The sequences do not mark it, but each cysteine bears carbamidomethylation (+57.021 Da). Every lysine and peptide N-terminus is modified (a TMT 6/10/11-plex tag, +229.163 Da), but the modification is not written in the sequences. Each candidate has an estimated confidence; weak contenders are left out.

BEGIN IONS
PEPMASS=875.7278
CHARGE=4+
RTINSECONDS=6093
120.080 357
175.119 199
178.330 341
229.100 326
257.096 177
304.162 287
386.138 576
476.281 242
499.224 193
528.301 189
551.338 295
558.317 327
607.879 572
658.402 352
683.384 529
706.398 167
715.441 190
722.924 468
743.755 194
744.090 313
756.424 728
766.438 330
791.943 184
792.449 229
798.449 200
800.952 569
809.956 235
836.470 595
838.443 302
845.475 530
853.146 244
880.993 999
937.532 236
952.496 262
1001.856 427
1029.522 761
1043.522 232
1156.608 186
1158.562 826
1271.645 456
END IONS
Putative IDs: {"KADLNTITESSAALQNLIEGSEPILEER": "confident, 99%"}
Chemical formula: C145[13C]8H257N37[15N]2O53
Calculated mass: 3498.8823 Da
Precursor mass error: -0.1 ppm
Explained intensity: 57%
Backbone bonds with an ion: 15 of 27
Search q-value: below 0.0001
Protein match: Utrophin (UTRN, P46939)
Protein positions: 1598-1625
Peak identities:
175.119  y(1)
304.162  y(2)
551.338  b(6) 2+
607.879  b(7) 2+
658.402  b(8) 2+
722.924  b(9) 2+
756.424  y(6)
766.438  b(10) 2+
800.952  b(11)-H2O 2+
809.956  b(11) 2+
836.470  b(12)-H2O 2+
845.475  b(12) 2+
880.993  b(13) 2+
937.532  b(14) 2+
1029.522  y(9)
1158.562  y(10)
1271.645  y(11)

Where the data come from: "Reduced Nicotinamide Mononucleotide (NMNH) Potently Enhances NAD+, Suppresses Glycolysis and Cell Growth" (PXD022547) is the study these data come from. Sample origin: Homo sapiens. The sample: material: cultured cells. The proteins underwent trypsin digestion. Acquired on Orbitrap Fusion Lumos with HCD.